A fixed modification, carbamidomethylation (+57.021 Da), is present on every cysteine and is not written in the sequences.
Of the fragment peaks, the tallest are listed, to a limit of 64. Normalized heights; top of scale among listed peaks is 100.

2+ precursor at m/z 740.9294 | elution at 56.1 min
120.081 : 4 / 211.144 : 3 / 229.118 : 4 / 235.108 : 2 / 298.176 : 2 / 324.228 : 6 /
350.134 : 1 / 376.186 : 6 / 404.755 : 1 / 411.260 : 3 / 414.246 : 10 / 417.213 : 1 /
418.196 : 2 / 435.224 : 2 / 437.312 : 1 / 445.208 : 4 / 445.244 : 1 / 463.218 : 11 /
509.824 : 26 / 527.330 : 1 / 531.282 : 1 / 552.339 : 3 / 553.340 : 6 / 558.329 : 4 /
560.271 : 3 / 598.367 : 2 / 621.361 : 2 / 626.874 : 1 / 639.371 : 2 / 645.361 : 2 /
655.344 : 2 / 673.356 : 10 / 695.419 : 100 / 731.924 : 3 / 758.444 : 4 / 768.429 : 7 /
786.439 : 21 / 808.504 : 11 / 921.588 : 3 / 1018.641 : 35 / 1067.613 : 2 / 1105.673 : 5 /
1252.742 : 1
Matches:
* LDFSPLLPALPAAR	99%
Chemical formula: C70H113N17O18
Precursor mass error: -0.5 ppm
Explained peaks: y4 = 414.246; y5 = 527.330; y6 = 598.367; y7 = 695.419; y8 = 808.504; y8 2+ = 404.755; y9 = 921.588; y10 = 1018.641; y10 2+ = 509.824; y11 = 1105.673; y11 2+ = 553.340; y12 = 1252.742; y12 2+ = 626.874; b2 = 229.118; b3 = 376.186; b4 = 463.218; b5 = 560.271; b6 = 673.356; b7 = 786.439; b10 = 1067.613; b4-H2O = 445.208; b6-H2O = 655.344; b7-H2O = 768.429; a4 = 435.224; a6 = 645.361; a7 = 758.444; prec-H2O 2+ = 731.924; int. PL = 211.144; int. FS = 235.108; int. SPL = 298.176; int. PLL = 324.228; int. DFS = 350.134; int. SPLL = 411.260; int. FSPL = 445.244; imm F = 120.081

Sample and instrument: The sample: run type: standard. Dissociation method: HCD. Origin: chemical peptide synthesis.